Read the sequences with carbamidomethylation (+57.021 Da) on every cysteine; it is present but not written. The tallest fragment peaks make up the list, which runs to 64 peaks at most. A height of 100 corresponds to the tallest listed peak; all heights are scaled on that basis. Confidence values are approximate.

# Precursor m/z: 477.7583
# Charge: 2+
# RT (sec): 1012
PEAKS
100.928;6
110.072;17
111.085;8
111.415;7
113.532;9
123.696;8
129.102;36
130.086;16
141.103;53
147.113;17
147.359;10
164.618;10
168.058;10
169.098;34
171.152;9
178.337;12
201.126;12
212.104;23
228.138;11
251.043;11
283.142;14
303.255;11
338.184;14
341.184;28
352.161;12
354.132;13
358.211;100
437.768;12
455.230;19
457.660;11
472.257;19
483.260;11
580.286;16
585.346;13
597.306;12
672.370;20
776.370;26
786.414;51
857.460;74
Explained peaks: 147.113 (y1), 358.211 (y3), 472.257 (y4), 585.346 (y5), 672.370 (y6), 786.414 (y7), 857.460 (y8), 169.098 (b2), 283.142 (b3), 483.260 (b5), 597.306 (b6), 129.102 (y1-H2O), 130.086 (y1-NH3), 341.184 (y3-NH3), 455.230 (y4-NH3), 352.161 (b4-H2O), 580.286 (b6-NH3), 141.103 (a2), 201.126 (internal SL), 212.104 (internal NP), 228.138 (internal LN)
Best match: PANSLNPNK
P(correct): 99%
Modified residues: none
Molecular formula: C40H67N13O14
Mass error: +9.4 ppm
Backbone bonds with an ion: 7 of 8
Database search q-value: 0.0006
Measured neutral mass: 953.502 Da

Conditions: Enzymatic digestion was performed using trypsin. Acquired on Orbitrap Fusion Lumos with HCD.